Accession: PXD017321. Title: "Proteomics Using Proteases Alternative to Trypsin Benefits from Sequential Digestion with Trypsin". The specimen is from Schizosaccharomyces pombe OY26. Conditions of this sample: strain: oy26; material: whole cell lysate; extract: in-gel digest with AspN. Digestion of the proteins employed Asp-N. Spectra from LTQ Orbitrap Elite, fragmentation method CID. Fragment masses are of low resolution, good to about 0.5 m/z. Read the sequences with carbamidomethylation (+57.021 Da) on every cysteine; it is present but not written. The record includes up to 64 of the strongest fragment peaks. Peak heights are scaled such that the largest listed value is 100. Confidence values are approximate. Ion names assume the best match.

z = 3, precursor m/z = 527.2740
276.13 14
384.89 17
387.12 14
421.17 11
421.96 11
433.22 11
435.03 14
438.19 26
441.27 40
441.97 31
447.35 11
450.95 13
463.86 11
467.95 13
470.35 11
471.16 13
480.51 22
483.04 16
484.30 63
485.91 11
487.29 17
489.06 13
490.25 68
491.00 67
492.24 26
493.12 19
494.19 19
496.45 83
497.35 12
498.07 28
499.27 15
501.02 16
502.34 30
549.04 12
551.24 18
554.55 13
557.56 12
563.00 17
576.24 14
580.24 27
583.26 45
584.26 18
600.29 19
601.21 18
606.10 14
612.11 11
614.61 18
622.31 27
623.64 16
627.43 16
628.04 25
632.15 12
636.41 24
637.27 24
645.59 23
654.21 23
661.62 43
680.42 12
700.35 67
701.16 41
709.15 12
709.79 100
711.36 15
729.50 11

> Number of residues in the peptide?
Residue count: 14.

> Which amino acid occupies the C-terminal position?
Glycine (G)

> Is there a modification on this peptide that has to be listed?
The answer is no.

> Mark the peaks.
b12^2 = 709.79, y9^2 = 490.25, y13^3 or b4-H2O = 484.30, b5-H2O = 583.26, y12^2 = 661.62, y12^3 = 441.27, b4 or b13^3 = 502.34, y4 = 438.19, b11^2 = 645.59, y5 = 551.24, b5-H2O M+1 = 584.26, b8^2 = 450.95, y6 = 680.42, b6 = 729.50

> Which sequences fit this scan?
1. EESRVKGNELFKSG (prob. 0.99)

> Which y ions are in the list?
y4, y5, y6, y9 and y12.

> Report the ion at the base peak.
The ion at m/z 709.79 is b12^2, corresponding to the first 12 residues (EESRVKGNELFK), charge 2+.